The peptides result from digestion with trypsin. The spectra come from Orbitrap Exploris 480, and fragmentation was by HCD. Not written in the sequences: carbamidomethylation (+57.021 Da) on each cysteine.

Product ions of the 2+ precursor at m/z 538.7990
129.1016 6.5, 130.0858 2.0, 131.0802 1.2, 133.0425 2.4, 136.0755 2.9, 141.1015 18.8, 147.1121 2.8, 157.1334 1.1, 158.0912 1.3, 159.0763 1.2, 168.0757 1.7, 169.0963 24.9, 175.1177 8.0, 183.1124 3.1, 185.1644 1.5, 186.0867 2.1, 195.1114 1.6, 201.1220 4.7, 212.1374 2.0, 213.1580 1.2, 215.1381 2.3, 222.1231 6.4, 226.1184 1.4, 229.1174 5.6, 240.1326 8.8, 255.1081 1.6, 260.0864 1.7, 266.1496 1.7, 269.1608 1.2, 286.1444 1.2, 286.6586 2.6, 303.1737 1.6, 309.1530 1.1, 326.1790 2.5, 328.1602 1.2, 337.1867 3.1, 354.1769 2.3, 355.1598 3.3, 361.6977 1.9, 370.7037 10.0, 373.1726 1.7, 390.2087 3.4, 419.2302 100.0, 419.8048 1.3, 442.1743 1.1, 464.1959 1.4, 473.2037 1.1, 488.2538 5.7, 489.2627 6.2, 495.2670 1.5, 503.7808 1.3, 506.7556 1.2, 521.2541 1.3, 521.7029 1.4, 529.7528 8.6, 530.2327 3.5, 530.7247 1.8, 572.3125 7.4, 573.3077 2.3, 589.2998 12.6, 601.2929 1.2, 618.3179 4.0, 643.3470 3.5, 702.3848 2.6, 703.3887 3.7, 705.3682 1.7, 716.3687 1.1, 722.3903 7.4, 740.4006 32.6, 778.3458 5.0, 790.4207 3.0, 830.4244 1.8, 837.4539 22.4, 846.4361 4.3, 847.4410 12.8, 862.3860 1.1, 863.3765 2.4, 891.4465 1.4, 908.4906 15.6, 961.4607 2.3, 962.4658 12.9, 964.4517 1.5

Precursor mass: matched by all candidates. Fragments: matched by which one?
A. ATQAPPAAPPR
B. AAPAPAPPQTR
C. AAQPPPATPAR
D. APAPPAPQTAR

The answer is D, APAPPAPQTAR.

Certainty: very likely
What each peak is: 141.1015 (a2), 158.0912 (y1-NH3), 169.0963 (b2), 175.1177 (y1), 195.1114 (internal PP), 212.1374 (a3), 222.1231 (b3-H2O), 226.1184 (internal PQ), 240.1326 (b3), 266.1496 (internal PAP), 286.6586 (y5^2+), 337.1867 (b4), 361.6977 (y7-H2O^2+), 370.7037 (y7^2+), 419.2302 (y8^2+), 572.3125 (y5), 643.3470 (y6), 722.3903 (y7-H2O), 740.4006 (y7), 837.4539 (y8), 908.4906 (y9)